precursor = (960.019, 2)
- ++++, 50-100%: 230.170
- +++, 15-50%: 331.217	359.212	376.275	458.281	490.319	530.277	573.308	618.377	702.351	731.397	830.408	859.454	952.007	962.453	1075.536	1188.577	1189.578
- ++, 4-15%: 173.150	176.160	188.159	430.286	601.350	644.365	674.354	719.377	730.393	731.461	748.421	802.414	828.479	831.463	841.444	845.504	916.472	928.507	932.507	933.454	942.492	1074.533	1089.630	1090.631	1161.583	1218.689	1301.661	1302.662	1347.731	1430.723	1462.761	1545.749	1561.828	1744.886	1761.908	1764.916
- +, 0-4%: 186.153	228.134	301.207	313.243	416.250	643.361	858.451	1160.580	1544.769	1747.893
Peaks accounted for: 230.170 is intact tag, 573.308 is b3, 359.212 is b1, 830.408 is b5, 490.319 is y2, 376.275 is y1, 618.377 is y3, 702.351 is b4, 331.217 is a1, 1075.536 is b7+i, 1188.577 is b8, 458.281 is b2, 1074.533 is b7, 845.504 is y5, 731.461 is y4, 802.414 is a5, 1090.631 is y7+i, 601.350 is y3-NH3, 674.354 is a4, 430.286 is a2, 1089.630 is y7, 1301.661 is b9, 1161.583 is a8+i, 828.479 is y5-NH3, 1160.580 is a8, 228.134 is LN internal
Match: (+229.16)-EVDEQMLNIQNK(+229.16), probability 99%
Modified residues: a TMT 6/10/11-plex tag on the N-terminus and a TMT 6/10/11-plex tag on K12
Molecular formula: C76[13C]8H141N19[15N]2O27S
Calculated mass: 1918.0236 Da
Explained intensity: 61%
Bonds covered: 10 of 11
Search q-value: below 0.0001
Neutral mass: 1918.023 Da

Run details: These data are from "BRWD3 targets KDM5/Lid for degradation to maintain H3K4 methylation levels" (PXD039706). Organism: Drosophila melanogaster. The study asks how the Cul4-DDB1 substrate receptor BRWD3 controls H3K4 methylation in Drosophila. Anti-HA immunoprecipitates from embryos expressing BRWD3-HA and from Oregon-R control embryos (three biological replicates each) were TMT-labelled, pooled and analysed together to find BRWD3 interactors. Conditions of this sample: material: embryos; time: 18-24 h after egg laying; extract: anti-HA immunoprecipitation; mixed conditions: BRWD3-HA IP and Oregon-R control IP, 3 replicates each. Protease for the digest: trypsin. Mass spectrometer: Orbitrap Fusion. Fragmentation method: HCD.